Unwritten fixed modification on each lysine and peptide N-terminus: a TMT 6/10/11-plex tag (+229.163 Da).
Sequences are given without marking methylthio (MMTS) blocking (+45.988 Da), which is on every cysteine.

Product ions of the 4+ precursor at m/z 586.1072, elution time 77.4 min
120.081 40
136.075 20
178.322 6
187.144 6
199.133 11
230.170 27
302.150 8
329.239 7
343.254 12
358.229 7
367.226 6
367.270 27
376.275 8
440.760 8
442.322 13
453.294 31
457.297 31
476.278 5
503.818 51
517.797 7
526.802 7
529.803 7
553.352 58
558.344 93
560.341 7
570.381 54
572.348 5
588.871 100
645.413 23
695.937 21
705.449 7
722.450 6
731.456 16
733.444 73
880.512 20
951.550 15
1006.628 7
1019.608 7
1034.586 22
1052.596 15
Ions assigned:
376.275,y1 +K
367.270,y2++ +K
453.294,y4++ +GD
1006.628,y5 +T
503.818,y5++
553.352,y6++ +V
588.871,y7++ +A
645.413,y8++ +I
695.937,y9++ +T
731.456,y10++ +A
329.239,b1 +V
442.322,b2 +I
570.381,b3 +Q
733.444,b4 +Y
880.512,b5 +F
951.550,b6 +A
1052.596,b7 +T
722.450,y10-H2O++
1034.586,b7-H2O
705.449,a4
120.081,F immonium
136.075,Y immonium
230.170,intact tag
Top hit: VIQYFATIAVTGDKK
Confidence in the match: very strong, 99%
Close rivals: n/a
Modifications: only the fixed ones
Calculated monoisotopic mass: 2340.4026 Da
Mass error: -1.2 ppm
Share of listed intensity explained: 74%
Observed mass: 2340.400 Da
Residues the ladder does not order: G12-D13

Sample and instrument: The origin of the sample is Mus musculus. Conditions of this sample: strain: C57BL/6J; material: quadriceps muscle; extract: TiO2 phosphopeptide enrichment (acetyl-lysine flow-through); sex: female; mixed groups: young, aged, aged + Corylin, pooled reference. Digestion was done with trypsin. The mass spectrometer used for acquisition was Orbitrap Fusion Lumos.